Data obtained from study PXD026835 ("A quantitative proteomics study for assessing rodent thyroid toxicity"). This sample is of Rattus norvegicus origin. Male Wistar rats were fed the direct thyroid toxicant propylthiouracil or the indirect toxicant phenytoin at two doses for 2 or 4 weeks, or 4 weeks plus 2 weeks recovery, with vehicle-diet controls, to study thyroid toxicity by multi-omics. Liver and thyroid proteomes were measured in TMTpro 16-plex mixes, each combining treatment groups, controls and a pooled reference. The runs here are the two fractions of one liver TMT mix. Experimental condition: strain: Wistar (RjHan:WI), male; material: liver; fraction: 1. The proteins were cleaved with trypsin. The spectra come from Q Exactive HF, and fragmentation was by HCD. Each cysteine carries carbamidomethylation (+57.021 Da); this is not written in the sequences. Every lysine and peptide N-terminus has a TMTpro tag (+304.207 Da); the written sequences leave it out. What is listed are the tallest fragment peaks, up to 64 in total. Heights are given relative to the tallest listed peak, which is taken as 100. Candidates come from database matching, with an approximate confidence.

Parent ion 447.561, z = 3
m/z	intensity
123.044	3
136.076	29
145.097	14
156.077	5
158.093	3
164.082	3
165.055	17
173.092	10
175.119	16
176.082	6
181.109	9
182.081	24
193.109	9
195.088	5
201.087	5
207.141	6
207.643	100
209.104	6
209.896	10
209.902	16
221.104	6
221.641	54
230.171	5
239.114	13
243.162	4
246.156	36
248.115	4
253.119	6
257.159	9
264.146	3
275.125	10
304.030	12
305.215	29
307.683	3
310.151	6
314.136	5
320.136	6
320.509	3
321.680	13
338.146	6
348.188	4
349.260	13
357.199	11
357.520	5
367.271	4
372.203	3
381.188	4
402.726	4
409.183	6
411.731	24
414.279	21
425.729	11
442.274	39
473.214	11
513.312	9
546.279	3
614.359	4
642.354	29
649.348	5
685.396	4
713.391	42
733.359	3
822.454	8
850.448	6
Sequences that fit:
1. HAEAHHTAY, probability 99%
Mods: only the fixed ones | Elemental formula: C53[13C]7H86N16[15N]2O17 | Calculated mass: 1339.6594 Da | Matched intensity: 57% | Backbone bonds with an ion: 7 of 8 | Measured neutral mass: 1339.661 Da | Residues whose order the peaks leave open: H6-T7
Ions assigned: Y immonium 136.076, internal TA-CO 145.097, internal TA 173.092, internal AH-CO 181.109, y_1 182.081, internal AE 201.087, internal AH 209.104, internal HT-H2O 221.104, b_1++ 221.641, internal HT 239.114, y_2 253.119, b_2++ 257.159, internal HH 275.125, cleaved tag 305.215, internal HTA 310.151, internal EAH-H2O 320.136, b_3++ 321.680, internal EAH 338.146, b_4++ 357.199, internal AEAH 409.183, a_1 414.279, b_5++ 425.729, b_1 442.274, y_4-H2O 473.214, b_2 513.312, a_3 614.359, b_3 642.354, a_4 685.396, b_4 713.391, a_5 822.454, b_5 850.448